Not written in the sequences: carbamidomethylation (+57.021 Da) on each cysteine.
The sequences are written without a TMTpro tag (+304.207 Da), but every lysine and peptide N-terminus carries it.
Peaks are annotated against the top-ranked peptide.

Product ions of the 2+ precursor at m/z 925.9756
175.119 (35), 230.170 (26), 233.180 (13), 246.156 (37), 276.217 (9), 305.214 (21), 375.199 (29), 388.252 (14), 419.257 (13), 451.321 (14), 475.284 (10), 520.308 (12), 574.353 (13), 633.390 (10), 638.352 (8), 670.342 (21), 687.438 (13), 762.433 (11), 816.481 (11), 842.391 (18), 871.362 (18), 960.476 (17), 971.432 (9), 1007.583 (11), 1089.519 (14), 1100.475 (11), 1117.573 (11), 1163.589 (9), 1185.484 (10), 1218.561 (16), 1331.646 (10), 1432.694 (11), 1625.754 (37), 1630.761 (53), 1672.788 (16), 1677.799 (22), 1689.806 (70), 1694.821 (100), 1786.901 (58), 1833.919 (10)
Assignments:
- y1, 175.12
- y2, 246.16
- y3, 375.20
- y9, 960.48
- y10, 1089.52
- y11, 1218.56
- y12, 1331.65
- y13, 1432.69
- b1, 419.26
- b2, 520.31
- b3, 633.39
- b4, 762.43
- b8, 1163.59
- cleaved tag, 305.21
Top candidate: NTIEETGNLAEQ(+0.98)AR, 99%
Modified residues: deamidation on Q12
Formula: C70[13C]7H128N20[15N]2O30
Calculated monoisotopic mass: 1849.9342 Da
Precursor mass error: +1.3 ppm
Explained intensity: 29%
Cleavages seen: 9 of 13
Protein's organism: Homo sapiens
Precursor neutral mass: 1849.937 Da
Order taken from the database: T6-N8, L9-E11

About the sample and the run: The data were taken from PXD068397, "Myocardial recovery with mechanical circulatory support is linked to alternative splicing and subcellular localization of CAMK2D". Organism(s): Homo sapiens. Proteins were digested with trypsin. The measurements were made on Q Exactive HF-X. Charge deconvolution was applied to those fragments whose charge was readable.